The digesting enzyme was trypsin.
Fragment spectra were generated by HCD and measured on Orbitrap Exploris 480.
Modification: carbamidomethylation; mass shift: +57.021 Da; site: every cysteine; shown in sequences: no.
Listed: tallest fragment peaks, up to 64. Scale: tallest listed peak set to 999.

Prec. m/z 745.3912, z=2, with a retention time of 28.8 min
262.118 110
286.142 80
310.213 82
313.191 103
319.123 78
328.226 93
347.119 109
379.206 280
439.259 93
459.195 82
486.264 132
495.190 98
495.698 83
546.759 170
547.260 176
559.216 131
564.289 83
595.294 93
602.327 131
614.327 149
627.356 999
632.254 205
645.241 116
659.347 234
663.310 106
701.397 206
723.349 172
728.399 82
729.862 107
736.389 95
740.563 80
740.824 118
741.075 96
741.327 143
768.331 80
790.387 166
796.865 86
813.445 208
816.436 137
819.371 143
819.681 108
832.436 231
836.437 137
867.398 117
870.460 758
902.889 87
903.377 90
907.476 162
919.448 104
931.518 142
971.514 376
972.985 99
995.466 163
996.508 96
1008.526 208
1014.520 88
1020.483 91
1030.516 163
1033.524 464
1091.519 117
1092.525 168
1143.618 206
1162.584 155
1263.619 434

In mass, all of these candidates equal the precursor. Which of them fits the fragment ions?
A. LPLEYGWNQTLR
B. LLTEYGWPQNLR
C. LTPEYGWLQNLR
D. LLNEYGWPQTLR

Option B. The counts of b and y ions that match are 0 for A, 7 for B, 0 for C and 1 for D.

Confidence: confident, 99%
Ion assignments: 310.213: b3-H2O; 328.226: b3; 439.259: b4-H2O; 602.327: b5-H2O; 627.356: y5; 659.347: b6-H2O; 736.389: parent-H2O^2; 813.445: y6; 870.460: y7; 1033.524: y8; 1162.584: y9; 1263.619: y10